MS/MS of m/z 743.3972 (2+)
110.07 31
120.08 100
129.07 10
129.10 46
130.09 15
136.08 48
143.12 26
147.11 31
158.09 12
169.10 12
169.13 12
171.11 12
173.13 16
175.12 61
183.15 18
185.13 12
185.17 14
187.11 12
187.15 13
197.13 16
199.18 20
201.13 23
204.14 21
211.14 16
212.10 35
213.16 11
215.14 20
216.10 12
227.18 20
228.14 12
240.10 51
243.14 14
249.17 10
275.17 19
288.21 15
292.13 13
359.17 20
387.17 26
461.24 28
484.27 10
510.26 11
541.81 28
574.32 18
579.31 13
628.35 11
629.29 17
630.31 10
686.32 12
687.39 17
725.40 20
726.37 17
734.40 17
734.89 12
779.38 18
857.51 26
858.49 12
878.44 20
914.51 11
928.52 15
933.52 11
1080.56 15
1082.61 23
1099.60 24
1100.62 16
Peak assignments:
* 147.11 = y1
* 204.14 = y2
* 275.17 = y3
* 461.24 = y5
* 574.32 = y6
* 687.39 = y7
* 857.51 = y9
* 1099.60 = y12
* 240.10 = b2
* 387.17 = b3
* 129.10 = y1-H2O
* 130.09 = y1-NH3
* 187.11 = y2-NH3
* 212.10 = a2
* 359.17 = a3
* 734.40 = precursor-H2O++
* 734.89 = precursor-NH3++
* 120.08 = imm. F
Suggested sequence: [Formyl]-NPFGNAGLLLGEAGK - 0.90
PTMs: formylation on the N-terminus
Formula: C66H104N18O21
Error: +11.8 ppm
Explained intensity: 40%
Backbone bonds with an ion: 9 of 14
Species: Homo sapiens
Observed mass: 1484.780 Da

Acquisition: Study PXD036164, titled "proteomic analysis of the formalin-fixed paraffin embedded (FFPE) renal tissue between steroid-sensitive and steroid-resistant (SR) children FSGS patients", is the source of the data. The origin of the sample is Homo sapiens. Pediatric focal segmental glomerulosclerosis patients were compared by steroid response to find proteins and pathways linked to steroid resistance. Formalin-fixed paraffin-embedded renal biopsies from steroid-sensitive and steroid-resistant patients were profiled by label-free LC-MS/MS proteomics. Conditions of this sample: material: kidney biopsy, formalin-fixed paraffin-embedded; clinical group: focal segmental glomerulosclerosis (children). For digestion, trypsin was used. Acquisition: HCD on Q Exactive HF.